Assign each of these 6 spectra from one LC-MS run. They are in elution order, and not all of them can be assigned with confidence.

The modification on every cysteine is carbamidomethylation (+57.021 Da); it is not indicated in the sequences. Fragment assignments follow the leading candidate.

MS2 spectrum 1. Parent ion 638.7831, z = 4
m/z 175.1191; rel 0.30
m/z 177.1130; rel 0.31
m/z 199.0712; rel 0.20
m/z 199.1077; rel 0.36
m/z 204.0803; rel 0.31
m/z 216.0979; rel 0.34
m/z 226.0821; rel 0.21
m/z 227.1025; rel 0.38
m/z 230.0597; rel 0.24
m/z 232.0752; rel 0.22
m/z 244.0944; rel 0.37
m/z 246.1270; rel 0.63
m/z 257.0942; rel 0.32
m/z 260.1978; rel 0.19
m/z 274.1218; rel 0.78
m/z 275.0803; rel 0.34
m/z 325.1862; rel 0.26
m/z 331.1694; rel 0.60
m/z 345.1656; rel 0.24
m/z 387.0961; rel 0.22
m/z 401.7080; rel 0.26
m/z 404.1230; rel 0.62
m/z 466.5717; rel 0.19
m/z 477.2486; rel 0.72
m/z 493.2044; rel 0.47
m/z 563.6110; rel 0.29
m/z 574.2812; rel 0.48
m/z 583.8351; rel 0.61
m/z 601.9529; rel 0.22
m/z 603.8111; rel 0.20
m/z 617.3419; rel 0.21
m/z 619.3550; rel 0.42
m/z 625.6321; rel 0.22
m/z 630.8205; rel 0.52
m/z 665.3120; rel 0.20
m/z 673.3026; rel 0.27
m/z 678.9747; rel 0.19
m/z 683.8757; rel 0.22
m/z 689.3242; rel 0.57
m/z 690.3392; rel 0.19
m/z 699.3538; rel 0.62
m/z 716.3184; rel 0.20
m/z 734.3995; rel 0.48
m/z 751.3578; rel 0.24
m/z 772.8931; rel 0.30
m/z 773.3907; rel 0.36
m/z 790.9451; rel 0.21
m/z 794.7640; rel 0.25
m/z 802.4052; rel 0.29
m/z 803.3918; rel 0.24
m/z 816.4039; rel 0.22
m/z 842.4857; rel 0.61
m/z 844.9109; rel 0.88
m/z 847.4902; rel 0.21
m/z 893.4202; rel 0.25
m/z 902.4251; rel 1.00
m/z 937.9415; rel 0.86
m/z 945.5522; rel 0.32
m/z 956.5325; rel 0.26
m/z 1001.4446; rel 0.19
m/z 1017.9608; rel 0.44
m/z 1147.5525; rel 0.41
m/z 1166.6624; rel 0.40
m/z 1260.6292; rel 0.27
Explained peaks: 260.1978 [y2 +LK], 477.2486 [y4 +GC], 689.3242 [y6 +PD], 345.1656 [y6²⁺], 1147.5525 [y10], 574.2812 [y10²⁺], 1260.6292 [y11 +L], 630.8205 [y11²⁺], 699.3538 [y12²⁺ +H], 466.5717 [y12³⁺], 772.8931 [y13²⁺ +F], 816.4039 [y14²⁺ +S], 844.9109 [y15²⁺ +G], 563.6110 [y15³⁺], 902.4251 [y16²⁺ +D], 601.9529 [y16³⁺], 937.9415 [y17²⁺ +A], 625.6321 [y17³⁺], 1017.9608 [y18²⁺ +C], 678.9747 [y18³⁺], 274.1218 [b2 +LC], 690.3392 [y12-H2O²⁺], 893.4202 [y16-H2O²⁺], 246.1270 [a2], 204.0803 [int CA-CO], 216.0979 [int NE-CO], 226.0821 [int NE-H2O], 232.0752 [int CA], 244.0944 [int NE], 275.0803 [int CN], 404.1230 [int CNE], 773.3907 [y13²⁺ iso1]
Proposed sequence: LCNECADGSFHLSTRNPDGCLK with an M+1 precursor
P(correct): 90%

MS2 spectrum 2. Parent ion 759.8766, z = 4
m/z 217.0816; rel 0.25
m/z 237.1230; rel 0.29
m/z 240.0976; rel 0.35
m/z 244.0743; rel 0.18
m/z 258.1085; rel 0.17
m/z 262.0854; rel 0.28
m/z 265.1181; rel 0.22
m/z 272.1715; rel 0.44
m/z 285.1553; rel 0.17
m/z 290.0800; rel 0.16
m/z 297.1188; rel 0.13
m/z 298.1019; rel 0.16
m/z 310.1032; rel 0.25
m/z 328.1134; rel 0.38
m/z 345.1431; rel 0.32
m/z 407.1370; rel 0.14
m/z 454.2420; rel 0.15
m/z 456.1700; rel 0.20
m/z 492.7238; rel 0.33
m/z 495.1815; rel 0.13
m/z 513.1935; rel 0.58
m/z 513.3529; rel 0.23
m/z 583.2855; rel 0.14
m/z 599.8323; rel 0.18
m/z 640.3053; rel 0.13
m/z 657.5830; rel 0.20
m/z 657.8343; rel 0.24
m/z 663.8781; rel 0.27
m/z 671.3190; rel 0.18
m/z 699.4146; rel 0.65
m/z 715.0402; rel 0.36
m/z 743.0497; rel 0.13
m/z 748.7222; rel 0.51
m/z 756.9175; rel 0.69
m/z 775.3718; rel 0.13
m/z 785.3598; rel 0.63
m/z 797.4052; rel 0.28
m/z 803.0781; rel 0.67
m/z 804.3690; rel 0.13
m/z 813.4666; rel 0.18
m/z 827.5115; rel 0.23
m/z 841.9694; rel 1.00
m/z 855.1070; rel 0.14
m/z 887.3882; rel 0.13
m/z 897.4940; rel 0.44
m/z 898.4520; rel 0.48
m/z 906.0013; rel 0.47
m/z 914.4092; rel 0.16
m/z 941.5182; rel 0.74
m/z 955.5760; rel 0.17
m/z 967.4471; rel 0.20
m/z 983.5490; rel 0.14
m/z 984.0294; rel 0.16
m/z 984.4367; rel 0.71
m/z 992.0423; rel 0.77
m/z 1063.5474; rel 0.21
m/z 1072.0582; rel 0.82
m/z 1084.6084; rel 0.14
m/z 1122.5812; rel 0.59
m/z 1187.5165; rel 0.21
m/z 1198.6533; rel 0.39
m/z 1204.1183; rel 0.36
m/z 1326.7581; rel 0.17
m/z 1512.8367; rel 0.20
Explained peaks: 272.1715 [y2 +PR], 513.3529 [y4 +KI], 699.4146 [y6 +GE], 827.5115 [y7 +K], 955.5760 [y8 +Q], 1084.6084 [y9 +E], 1198.6533 [y10 +N], 599.8323 [y10²⁺], 1326.7581 [y11 +K], 663.8781 [y11²⁺], 1512.8367 [y12 +W], 756.9175 [y12²⁺], 813.4666 [y13²⁺ +I], 841.9694 [y14²⁺ +G], 906.0013 [y15²⁺ +Q], 941.5182 [y16²⁺ +A], 992.0423 [y17²⁺ +T], 1072.0582 [y18²⁺ +C], 715.0402 [y18³⁺], 1122.5812 [y19²⁺ +T], 748.7222 [y19³⁺], 1204.1183 [y20²⁺ +Y], 803.0781 [y20³⁺], 855.1070 [y22³⁺ +GV], 217.0816 [b2 +ES], 897.4940 [y15-NH3²⁺], 1063.5474 [y18-NH3²⁺], 328.1134 [b3-H2O], 456.1700 [b4-H2O], 513.1935 [b5-H2O], 237.1230 [int YT-CO], 240.0976 [int EQ-H2O], 244.0743 [int TC-H2O], 258.1085 [int EQ], 262.0854 [int TC], 265.1181 [int YT], 285.1553 [int QGV], 345.1431 [int SEQ]
Proposed sequence: ESEQGVYTCTAQGIWKNEQKGEKIPR
P(correct): 99%

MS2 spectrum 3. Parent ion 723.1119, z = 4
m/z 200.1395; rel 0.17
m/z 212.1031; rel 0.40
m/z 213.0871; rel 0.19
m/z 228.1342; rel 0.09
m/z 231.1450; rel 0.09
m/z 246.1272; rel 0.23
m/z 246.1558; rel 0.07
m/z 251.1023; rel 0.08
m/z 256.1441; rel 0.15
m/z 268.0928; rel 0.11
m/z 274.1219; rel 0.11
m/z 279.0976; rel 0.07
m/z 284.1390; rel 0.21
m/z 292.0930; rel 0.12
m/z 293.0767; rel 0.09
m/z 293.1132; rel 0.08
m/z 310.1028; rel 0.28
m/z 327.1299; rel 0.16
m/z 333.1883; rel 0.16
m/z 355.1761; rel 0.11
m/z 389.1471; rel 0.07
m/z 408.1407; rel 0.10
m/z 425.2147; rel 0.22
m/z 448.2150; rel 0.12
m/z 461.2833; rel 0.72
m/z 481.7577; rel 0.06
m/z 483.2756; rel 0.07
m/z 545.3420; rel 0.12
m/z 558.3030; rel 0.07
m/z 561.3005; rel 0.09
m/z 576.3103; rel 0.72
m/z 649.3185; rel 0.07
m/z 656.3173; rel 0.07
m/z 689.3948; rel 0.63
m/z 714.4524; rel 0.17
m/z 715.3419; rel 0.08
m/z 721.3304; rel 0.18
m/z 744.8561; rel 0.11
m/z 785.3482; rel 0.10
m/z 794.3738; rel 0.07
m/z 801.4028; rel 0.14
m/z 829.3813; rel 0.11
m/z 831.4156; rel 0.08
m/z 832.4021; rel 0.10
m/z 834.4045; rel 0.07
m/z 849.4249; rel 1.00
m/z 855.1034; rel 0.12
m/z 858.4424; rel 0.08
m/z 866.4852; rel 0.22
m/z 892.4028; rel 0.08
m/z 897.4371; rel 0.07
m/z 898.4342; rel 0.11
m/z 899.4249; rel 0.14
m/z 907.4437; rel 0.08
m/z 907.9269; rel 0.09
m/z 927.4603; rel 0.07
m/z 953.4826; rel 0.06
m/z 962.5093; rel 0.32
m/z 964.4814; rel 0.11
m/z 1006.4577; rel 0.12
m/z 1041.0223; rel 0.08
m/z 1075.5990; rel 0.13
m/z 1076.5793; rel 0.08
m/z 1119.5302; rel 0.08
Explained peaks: 461.2833 [y4], 231.1450 [y4²⁺], 576.3103 [y5 +D], 689.3948 [y6 +L], 849.4249 [y7 +C], 425.2147 [y7²⁺], 962.5093 [y8 +L], 481.7577 [y8²⁺], 1075.5990 [y9 +L], 927.4603 [y15²⁺], 1041.0223 [y17²⁺ +NL], 855.1034 [y21³⁺], 212.1031 [b2 +NP], 327.1299 [b3 +D], 907.9269 [b15²⁺], 558.3030 [y5-H2O], 831.4156 [y7-H2O], 832.4021 [y7-NH3], 310.1028 [b3-NH3], 200.1395 [int AK], 213.0871 [int PD], 228.1342 [int NL], 246.1272 [int LC-CO], 251.1023 [int DY-CO], 256.1441 [int PW-CO], 274.1219 [int LC], 279.0976 [int DY], 284.1390 [int PW], 293.1132 [int YE], 355.1761 [int PWA], 389.1471 [int CLD], 408.1407 [int DYE]
Proposed sequence: NPDPWAKNLNEKDYELLCLDGTRK
P(correct): 90%

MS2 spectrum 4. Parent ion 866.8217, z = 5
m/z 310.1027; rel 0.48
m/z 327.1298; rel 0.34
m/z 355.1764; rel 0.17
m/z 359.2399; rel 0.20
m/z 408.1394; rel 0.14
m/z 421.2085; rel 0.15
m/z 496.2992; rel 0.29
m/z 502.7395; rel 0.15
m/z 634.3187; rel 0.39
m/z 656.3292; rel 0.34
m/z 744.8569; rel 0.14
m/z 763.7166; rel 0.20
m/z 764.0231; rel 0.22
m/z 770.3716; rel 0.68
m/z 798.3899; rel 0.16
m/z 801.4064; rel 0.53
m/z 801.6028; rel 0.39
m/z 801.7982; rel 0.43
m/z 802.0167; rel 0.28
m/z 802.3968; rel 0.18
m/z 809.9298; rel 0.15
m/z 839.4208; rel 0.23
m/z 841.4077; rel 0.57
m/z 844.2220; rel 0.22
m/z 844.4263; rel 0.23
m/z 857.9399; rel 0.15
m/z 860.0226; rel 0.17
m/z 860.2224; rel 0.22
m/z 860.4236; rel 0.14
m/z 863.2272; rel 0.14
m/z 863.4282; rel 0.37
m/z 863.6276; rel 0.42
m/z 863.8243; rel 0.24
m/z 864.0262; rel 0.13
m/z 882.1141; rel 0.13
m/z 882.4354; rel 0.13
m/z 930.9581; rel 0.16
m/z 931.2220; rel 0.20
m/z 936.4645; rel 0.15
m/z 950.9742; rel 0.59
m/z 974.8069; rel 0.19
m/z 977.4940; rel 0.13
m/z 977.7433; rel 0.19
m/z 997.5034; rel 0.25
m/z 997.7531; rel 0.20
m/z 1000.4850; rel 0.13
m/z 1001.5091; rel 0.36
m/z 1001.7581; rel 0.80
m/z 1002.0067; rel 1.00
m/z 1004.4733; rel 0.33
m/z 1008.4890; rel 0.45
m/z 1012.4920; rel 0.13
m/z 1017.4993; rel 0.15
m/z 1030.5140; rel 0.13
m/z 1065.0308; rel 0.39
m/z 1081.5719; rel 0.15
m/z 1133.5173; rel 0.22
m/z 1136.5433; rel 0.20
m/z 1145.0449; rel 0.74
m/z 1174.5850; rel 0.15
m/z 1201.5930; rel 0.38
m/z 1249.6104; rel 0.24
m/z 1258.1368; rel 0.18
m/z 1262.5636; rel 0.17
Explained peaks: 359.2399 [y3 +LAR], 496.2992 [y4 +H], 656.3292 [y5 +C], 770.3716 [y6 +N], 841.4077 [y7 +A], 421.2085 [y7²⁺], 1004.4733 [y8 +Y], 502.7395 [y8²⁺], 1133.5173 [y9 +E], 1262.5636 [y10 +E], 950.9742 [y16²⁺], 634.3187 [y16³⁺], 1008.4890 [y17²⁺ +D], 1065.0308 [y18²⁺ +L], 1145.0449 [y19²⁺ +C], 1201.5930 [y20²⁺ +L], 1258.1368 [y21²⁺ +L], 936.4645 [y23³⁺ +YE], 974.8069 [y24³⁺ +D], 1017.4993 [y25³⁺ +K], 327.1298 [b3 +NPD], 863.4282 [y14-NH3²⁺], 1136.5433 [y19-NH3²⁺], 1249.6104 [y21-NH3²⁺], 310.1027 [b3-NH3], 1012.4920 [b17-NH3²⁺], 355.1764 [int PWA], 408.1394 [int DYE]
Proposed sequence: NPDPWAKNLNEKDYELLCLDGTRKPVEEYANCHLAR with an M+1 precursor
P(correct): 75%
Runners-up: NPDPWAKNLN(deam)EKDYELLCLDGTRKPVEEYANCHLAR [5%]; another sequence or form [20%]

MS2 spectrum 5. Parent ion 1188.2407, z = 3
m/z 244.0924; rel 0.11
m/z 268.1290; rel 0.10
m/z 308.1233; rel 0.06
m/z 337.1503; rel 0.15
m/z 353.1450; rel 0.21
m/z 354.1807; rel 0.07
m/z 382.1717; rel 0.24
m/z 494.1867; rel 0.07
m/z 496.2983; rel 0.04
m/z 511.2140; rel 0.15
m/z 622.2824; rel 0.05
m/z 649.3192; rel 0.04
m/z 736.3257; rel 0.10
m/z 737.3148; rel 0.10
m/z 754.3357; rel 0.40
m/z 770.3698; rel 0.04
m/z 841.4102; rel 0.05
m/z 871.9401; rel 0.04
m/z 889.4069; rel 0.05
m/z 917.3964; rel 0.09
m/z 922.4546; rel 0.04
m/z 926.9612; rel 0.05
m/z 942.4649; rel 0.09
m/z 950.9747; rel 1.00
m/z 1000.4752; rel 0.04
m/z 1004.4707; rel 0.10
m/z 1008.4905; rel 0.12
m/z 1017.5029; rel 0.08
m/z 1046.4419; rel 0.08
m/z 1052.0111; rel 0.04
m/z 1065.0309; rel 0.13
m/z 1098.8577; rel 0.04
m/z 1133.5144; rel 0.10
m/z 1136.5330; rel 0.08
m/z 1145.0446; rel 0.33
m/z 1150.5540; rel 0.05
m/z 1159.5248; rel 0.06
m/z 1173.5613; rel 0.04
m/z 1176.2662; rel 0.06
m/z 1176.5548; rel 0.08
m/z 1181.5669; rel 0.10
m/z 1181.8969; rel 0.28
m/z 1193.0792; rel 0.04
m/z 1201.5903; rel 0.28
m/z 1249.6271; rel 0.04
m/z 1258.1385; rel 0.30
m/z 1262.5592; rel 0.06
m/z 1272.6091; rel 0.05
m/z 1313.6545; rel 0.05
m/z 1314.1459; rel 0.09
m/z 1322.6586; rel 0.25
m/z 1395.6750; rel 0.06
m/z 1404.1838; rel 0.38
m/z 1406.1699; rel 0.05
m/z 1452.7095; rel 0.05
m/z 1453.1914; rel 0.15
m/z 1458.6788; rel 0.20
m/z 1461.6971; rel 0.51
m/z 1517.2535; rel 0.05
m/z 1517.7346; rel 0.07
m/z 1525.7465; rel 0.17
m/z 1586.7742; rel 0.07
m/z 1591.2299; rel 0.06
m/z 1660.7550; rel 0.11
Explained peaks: 496.2983 [y4], 770.3698 [y6 +NC], 841.4102 [y7 +A], 1004.4707 [y8 +Y], 1133.5144 [y9 +E], 1262.5592 [y10 +E], 1458.6788 [y12 +PV], 1586.7742 [y13 +K], 871.9401 [y14²⁺ +R], 950.9747 [y16²⁺ +GT], 1008.4905 [y17²⁺ +D], 1065.0309 [y18²⁺ +L], 1145.0446 [y19²⁺ +C], 1201.5903 [y20²⁺ +L], 1258.1385 [y21²⁺ +L], 1322.6586 [y22²⁺ +E], 1404.1838 [y23²⁺ +Y], 1461.6971 [y24²⁺ +D], 1525.7465 [y25²⁺ +K], 942.4649 [y16-NH3²⁺], 1136.5330 [y19-NH3²⁺], 1193.0792 [y20-NH3²⁺], 1249.6271 [y21-NH3²⁺], 1313.6545 [y22-H2O²⁺], 1314.1459 [y22-NH3²⁺], 1395.6750 [y23-NH3²⁺], 1453.1914 [y24-NH3²⁺], 244.0924 [int NE]
Proposed sequence: (ac)-NLNEKDYELLCLDGTRKPVEEYANCHLAR
P(correct): 99%

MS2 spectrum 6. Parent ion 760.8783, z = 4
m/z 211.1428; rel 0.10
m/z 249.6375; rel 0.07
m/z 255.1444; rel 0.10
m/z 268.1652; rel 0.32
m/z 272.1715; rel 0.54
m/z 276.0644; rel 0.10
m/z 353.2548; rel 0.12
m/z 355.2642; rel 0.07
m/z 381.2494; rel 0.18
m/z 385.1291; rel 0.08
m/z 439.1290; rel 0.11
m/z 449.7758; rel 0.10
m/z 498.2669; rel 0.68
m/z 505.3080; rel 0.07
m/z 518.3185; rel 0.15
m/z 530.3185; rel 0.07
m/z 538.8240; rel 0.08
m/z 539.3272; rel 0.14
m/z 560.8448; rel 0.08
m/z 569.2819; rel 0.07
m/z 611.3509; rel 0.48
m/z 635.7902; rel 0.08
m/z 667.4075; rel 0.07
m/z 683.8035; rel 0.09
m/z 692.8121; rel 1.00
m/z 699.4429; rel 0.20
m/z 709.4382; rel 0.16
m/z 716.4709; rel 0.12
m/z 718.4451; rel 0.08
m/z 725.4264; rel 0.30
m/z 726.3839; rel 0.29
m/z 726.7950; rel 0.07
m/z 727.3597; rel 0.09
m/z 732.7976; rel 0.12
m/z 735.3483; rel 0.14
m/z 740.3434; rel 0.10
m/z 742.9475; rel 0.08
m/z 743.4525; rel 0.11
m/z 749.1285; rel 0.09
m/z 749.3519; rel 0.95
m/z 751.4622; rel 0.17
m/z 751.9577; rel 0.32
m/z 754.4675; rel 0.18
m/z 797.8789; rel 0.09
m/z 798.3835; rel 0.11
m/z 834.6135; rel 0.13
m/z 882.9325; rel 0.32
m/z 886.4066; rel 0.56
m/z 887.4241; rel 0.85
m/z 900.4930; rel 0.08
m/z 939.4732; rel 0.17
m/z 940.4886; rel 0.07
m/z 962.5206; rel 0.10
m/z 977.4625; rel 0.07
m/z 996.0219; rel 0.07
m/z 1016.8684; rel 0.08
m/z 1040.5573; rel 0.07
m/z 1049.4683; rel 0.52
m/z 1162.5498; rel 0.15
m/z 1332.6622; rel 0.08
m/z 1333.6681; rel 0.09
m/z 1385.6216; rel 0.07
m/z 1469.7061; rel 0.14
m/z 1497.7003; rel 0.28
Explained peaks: 272.1715 [y2 +PR], 498.2669 [y4 +PE], 249.6375 [y4²⁺], 611.3509 [y5 +L], 726.3839 [y6 +D], 886.4066 [y7 +C], 1049.4683 [y8 +Y], 1162.5498 [y9 +L], 1332.6622 [y11 +GL], 385.1291 [b3 +SCH], 635.7902 [b12²⁺], 692.8121 [b13²⁺ +N], 1497.7003 [b14 +I], 749.3519 [b14²⁺], 797.8789 [b15²⁺ +P], 882.9325 [b17²⁺ +IG], 939.4732 [b18²⁺ +L], 996.0219 [b19²⁺ +L], 255.1444 [y2-NH3], 683.8035 [b13-H2O²⁺], 740.3434 [b14-H2O²⁺], 1469.7061 [a14], 211.1428 [int IP], 268.1652 [int PIG], 276.0644 [int CD], 381.2494 [int IPIG], 439.1290 [int YCD], 798.3835 [b15²⁺ iso1], 1333.6681 [y11 iso1]
Proposed sequence: SCHTGLGRSAGWNIPIGLLYCDLPEPR with an M+1 precursor
P(correct): 90%

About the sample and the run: This one is from Homo sapiens. The sample: strain: primary adipose-derived stem cells; medium: StemPro E8 serum- and albumin-free medium; time: 24 h preconditioning; method: nanoUPLC C18 reversed phase, Q Exactive Plus, positive mode, label-free. For digestion, trypsin was used. Fragmented using HCD.